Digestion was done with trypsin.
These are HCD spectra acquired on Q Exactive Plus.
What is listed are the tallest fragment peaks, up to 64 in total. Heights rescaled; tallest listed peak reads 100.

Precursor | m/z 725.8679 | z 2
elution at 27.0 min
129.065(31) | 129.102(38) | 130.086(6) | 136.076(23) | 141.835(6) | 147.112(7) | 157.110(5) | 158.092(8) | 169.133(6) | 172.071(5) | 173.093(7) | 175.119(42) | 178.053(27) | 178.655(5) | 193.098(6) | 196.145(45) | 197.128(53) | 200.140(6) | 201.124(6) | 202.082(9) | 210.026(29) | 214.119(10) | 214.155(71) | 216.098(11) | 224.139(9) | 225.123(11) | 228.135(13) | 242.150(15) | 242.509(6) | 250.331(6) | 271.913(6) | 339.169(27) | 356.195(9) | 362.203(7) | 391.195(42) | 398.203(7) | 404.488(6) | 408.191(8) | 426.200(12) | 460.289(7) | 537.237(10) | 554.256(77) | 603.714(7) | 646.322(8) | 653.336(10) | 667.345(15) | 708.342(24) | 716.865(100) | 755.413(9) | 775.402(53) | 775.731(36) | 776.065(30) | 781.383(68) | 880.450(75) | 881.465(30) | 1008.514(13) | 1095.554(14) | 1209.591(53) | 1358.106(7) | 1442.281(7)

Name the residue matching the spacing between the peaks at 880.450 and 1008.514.
Subtraction gives 128.064, which matches the residue mass of glutamine (Q) (128.059).

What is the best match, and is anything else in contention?
1. QINSQVNIYSER | 0.99

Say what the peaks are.
175.119 is y1; 391.195 is y3; 554.256 is y4; 667.345 is y5; 781.383 is y6; 880.450 is y7; 1008.514 is y8; 1095.554 is y9; 1209.591 is y10; 242.150 is b2; 356.195 is b3; 157.110 is y1-H2O; 158.092 is y1-NH3; 537.237 is y4-NH3; 224.139 is b2-H2O; 225.123 is b2-NH3; 339.169 is b3-NH3; 426.200 is b4-NH3; 653.336 is b6-NH3; 214.155 is a2; 716.865 is precursor-H2O^2; 200.140 is IN-CO internal; 202.082 is NS internal; 214.119 is VN internal; 216.098 is SQ internal; 228.135 is IN internal; 136.076 is imm Y